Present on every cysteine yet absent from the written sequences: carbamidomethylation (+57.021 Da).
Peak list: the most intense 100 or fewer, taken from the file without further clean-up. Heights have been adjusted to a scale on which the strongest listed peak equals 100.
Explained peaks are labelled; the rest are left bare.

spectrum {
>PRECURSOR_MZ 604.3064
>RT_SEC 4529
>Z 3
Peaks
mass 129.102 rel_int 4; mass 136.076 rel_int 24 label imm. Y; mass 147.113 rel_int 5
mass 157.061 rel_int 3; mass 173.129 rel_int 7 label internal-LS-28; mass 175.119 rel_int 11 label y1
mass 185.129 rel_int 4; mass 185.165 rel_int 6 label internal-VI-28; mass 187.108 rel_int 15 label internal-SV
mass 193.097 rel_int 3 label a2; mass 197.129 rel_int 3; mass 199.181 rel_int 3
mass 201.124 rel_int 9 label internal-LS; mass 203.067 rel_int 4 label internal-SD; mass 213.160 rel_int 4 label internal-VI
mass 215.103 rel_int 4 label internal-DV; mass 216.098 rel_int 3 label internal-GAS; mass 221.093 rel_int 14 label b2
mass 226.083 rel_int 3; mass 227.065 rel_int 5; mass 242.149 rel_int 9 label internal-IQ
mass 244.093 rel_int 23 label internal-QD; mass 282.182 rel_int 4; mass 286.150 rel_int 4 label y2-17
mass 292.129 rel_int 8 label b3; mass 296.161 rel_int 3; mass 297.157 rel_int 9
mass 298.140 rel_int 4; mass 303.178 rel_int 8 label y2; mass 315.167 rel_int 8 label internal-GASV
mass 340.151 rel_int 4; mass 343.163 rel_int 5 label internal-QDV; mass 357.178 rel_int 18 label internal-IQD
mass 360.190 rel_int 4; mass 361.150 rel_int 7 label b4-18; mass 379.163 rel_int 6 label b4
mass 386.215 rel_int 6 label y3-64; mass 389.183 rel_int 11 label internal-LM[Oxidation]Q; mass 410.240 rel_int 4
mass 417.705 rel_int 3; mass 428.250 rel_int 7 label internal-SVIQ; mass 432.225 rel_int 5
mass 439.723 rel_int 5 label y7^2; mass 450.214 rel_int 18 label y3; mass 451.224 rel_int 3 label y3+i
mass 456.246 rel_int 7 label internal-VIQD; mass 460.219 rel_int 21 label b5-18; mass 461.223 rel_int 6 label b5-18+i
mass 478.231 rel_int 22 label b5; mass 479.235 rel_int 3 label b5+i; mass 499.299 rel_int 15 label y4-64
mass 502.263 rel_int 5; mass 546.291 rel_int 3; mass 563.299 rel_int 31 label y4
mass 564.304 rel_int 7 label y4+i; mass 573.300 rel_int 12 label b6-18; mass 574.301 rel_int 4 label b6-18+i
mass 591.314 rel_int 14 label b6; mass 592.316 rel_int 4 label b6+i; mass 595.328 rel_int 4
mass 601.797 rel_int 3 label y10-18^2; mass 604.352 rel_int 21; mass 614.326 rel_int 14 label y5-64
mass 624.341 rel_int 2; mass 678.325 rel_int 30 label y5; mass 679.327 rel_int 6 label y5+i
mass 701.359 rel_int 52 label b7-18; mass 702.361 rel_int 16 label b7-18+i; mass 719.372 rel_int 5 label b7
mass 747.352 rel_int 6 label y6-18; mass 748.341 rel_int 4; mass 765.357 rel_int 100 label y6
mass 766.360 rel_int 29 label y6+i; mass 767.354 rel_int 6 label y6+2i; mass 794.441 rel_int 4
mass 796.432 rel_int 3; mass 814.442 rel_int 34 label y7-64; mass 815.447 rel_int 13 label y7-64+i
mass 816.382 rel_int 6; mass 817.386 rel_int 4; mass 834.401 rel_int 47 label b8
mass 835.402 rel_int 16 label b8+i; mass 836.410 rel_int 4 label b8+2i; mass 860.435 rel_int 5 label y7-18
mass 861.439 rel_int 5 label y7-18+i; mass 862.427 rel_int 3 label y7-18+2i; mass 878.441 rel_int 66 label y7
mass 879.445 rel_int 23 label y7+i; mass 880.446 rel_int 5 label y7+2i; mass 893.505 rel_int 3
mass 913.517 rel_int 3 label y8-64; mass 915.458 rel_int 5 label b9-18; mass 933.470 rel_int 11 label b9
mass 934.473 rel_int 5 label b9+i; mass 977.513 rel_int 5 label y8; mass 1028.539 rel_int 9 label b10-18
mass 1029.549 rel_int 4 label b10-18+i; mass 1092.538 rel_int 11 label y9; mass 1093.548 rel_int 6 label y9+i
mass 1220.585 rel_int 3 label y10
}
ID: YGASVIQDVLSDLM[Oxidation]QR
Probability: 99%
Lower-ranked matches: none in contention
Molecular formula: C77H127N21O27S
Calculated mass: 1809.8931 Da
Explained intensity: 88%
Bond coverage: 14 of 15
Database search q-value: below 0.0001
Protein: Trigger factor (tig, Q7N0L2)
Protein positions: 58-73
Species: Photorhabdus laumondii
Precursor neutral mass: 1809.897 Da
Residues whose order the peaks leave open: Y1-G2

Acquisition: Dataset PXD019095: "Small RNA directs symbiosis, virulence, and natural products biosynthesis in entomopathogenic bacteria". Sample from Photorhabdus laumondii. The digestion used trypsin. Acquisition was done on Q Exactive.